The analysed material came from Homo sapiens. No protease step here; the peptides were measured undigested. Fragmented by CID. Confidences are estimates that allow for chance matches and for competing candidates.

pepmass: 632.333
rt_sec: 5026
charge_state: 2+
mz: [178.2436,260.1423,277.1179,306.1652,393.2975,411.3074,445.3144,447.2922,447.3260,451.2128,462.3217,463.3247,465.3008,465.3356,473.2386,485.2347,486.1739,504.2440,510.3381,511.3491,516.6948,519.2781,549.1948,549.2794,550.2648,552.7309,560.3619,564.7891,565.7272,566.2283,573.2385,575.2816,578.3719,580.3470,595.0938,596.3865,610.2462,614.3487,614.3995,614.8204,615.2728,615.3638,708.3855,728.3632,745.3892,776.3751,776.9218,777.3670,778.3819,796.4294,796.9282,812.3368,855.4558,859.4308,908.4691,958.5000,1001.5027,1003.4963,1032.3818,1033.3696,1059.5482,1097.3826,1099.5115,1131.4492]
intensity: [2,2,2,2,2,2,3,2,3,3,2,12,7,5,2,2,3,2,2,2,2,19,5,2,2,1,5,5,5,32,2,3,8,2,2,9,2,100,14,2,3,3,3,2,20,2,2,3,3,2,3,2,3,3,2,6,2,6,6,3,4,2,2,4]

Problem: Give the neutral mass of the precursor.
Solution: Result 1262.651 Da; calc: (m/z − 1.00728) × 2.

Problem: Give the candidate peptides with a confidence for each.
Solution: NLQEFLNVTSV
Estimated confidence: 99%
Runners-up: none close

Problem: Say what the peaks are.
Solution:
  306.1652 y3
  519.2781 y5
  908.4691 y8
  485.2347 b4
  745.3892 b6
  859.4308 b7
  958.5000 b8
  1059.5482 b9
  614.3487 y6-H2O
  615.2728 b5-NH3
  728.3632 b6-NH3
  277.1179 internal-EF
  504.2440 internal-EFLN

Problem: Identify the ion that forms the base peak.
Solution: It is y6-H2O at m/z 614.3487: the last 6 residues (LNVTSV), charge 1+ after loss of water.

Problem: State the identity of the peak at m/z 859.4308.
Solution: m/z: 859.4308 | Ion: b7 | Description: the first 7 residues (NLQEFLN), charge 1+

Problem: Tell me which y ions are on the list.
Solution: y3, y5 and y8.